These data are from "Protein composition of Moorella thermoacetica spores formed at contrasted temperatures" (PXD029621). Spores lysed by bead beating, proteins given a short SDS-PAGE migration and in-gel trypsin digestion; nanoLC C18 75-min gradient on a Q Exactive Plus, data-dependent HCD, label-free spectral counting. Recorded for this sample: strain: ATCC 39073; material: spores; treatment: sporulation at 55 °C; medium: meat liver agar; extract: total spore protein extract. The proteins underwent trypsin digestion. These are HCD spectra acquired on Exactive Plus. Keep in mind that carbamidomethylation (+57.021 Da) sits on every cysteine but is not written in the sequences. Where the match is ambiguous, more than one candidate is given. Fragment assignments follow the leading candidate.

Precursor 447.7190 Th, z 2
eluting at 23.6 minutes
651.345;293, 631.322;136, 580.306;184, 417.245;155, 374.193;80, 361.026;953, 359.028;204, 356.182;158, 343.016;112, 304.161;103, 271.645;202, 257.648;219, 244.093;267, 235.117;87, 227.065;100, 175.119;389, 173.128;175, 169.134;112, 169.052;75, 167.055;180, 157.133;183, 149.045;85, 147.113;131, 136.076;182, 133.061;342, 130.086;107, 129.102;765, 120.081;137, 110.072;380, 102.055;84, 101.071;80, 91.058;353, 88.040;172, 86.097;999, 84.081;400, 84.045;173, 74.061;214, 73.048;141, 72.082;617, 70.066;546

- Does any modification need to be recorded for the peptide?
  No, none.

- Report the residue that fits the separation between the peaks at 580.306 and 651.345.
  They sit 71.039 apart, and that matches alanine (A) (residue mass 71.037).

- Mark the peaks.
  * 84.045 = immonium E-H2O
* 86.097 = immonium L/I
* 88.040 = a1
* 101.071 = immonium Q
* 102.055 = immonium E
* 136.076 = immonium Y
* 175.119 = y1
* 227.065 = b2-NH3
* 244.093 = b2
* 304.161 = y2
* 417.245 = y3
* 580.306 = y4
* 651.345 = y5

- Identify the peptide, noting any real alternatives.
  DQAYLER - firm, 99%

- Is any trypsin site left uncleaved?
  Missed cleavages: none.